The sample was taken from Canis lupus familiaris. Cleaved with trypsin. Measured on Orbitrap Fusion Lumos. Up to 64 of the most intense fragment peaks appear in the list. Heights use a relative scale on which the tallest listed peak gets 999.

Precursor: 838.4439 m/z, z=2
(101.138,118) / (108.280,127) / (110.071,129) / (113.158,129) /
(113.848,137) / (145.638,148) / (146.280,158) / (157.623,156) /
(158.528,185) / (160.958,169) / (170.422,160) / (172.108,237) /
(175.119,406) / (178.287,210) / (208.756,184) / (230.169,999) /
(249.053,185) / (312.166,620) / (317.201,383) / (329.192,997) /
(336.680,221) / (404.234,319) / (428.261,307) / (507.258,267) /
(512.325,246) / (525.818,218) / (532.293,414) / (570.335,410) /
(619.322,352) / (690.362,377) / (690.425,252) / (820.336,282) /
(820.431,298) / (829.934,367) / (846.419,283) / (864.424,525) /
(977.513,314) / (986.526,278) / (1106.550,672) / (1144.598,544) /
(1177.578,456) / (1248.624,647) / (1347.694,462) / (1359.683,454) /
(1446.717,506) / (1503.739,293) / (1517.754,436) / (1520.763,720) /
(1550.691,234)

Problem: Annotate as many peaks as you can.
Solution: y1 +R (175.12); y3 +PG (329.19); y4 +V (428.26); y6 +AA (570.34); y10 (986.53); y12 +SA (1144.60); y14 +SQ (1359.68); b1 +(+229.16)-S (317.20); b2 +S (404.23); b3 +Q (532.29); b4 +S (619.32); b5 +A (690.36); b7 +SS (864.42); b8 +L (977.51); b9 +E (1106.55); b10 +A (1177.58); b11 +A (1248.62); b12 +V (1347.69); y3-NH3 (312.17); b7-H2O (846.42); p-NH3++ (829.93); cleaved tag (230.17)

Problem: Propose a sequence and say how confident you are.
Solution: (+229.16)-SSQSASSLEAAVPGR - secure